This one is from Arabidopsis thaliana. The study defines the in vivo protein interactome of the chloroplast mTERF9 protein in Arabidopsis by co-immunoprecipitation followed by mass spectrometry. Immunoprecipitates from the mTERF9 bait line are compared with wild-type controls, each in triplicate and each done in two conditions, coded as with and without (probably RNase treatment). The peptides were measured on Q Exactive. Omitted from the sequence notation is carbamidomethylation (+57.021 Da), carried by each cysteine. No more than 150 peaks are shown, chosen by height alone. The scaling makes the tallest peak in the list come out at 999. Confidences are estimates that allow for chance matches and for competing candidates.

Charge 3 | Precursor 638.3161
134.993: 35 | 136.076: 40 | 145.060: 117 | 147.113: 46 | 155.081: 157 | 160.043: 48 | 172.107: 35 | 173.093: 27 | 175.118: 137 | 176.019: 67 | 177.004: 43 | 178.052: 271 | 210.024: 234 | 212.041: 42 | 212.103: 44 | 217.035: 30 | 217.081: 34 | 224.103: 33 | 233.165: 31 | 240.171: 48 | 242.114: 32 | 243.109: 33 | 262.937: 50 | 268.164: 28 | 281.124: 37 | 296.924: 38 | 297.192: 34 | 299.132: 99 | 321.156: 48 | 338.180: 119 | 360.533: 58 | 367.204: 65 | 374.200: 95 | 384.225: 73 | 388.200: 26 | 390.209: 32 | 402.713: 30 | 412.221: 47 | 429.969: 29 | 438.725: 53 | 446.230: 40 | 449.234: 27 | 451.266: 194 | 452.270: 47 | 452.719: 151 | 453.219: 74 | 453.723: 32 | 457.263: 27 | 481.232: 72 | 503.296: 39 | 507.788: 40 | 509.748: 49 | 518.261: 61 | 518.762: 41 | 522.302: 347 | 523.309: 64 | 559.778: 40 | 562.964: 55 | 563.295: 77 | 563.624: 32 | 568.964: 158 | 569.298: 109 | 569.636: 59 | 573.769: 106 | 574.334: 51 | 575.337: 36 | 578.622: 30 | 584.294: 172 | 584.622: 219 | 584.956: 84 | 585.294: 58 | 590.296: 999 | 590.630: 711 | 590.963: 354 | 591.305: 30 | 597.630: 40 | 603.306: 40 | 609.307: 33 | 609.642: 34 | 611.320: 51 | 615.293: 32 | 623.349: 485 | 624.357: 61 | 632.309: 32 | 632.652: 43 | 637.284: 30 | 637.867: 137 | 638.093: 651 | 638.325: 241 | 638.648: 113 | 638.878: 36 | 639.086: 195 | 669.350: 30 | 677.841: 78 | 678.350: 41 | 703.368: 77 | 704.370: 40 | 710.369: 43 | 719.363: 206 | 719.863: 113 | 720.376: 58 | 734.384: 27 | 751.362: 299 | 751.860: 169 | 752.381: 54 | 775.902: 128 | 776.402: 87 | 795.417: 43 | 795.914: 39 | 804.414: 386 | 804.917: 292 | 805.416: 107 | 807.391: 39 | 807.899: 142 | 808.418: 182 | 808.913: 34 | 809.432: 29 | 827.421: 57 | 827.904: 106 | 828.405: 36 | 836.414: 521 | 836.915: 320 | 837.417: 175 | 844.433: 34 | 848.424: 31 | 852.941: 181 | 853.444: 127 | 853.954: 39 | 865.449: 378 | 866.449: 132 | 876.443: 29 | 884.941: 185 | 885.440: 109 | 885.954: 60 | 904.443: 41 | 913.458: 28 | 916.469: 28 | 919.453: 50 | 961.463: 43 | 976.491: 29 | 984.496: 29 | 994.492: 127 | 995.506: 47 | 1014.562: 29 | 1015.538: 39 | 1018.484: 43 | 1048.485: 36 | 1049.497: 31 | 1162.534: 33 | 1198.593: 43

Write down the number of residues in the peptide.
A total of 18 residues.

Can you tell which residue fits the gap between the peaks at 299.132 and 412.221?
Observed difference: 113.089. Matching residue: leucine or isoleucine (L/I). Residue mass: 113.084.

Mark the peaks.
175.118: y1
338.180: y2
451.266: y3
522.302: y4
623.349: y5
865.449: y8
994.492: y9
1198.593: y11
677.841: y12++
751.362: y13++
807.899: y14++
836.414: y15++
884.941: y16++
590.296: y16+++
913.458: y17++
609.307: y17+++
145.060: b2
242.114: b3
299.132: b4
412.221: b5
919.453: b9
1048.485: b10
1162.534: b12
321.156: y2-NH3
734.384: y6-NH3
367.204: y6-H2O++
848.424: y8-NH3
976.491: y9-H2O
719.363: y13-CH4SO++
775.902: y14-CH4SO++
804.414: y15-CH4SO++
827.904: y15-NH3++
852.941: y16-CH4SO++
904.443: y17-H2O++
224.103: b3-H2O
281.124: b4-H2O
984.496: b10-CH4SO
384.225: a5
632.309: precursor-H2O+++
155.081: internal GP
173.093: internal TA
212.103: internal GPG
243.109: internal GGQ
268.164: internal PGI
449.234: internal TALY
136.076: Y immonium
452.270: y3 13C
523.309: y4 13C
590.630: y16+++ 13C
590.963: y16+++ 13C2
591.305: y16+++ 13C3
609.642: y17+++ 13C
624.357: y5 13C
632.652: precursor-H2O+++ 13C
678.350: y12++ 13C
719.863: y13-CH4SO++ 13C
720.376: y13-CH4SO++ 13C2
751.860: y13++ 13C
776.402: y14-CH4SO++ 13C
804.917: y15-CH4SO++ 13C
805.416: y15-CH4SO++ 13C2
828.405: y15-NH3++ 13C
836.915: y15++ 13C
837.417: y15++ 13C2
853.444: y16-CH4SO++ 13C
853.954: y16-CH4SO++ 13C2
866.449: y8 13C
885.440: y16++ 13C
885.954: y16++ 13C2
995.506: y9 13C
1049.497: b10 13C

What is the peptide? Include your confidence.
SGPGIM(+15.99)RGFEGGQTALYR [firm]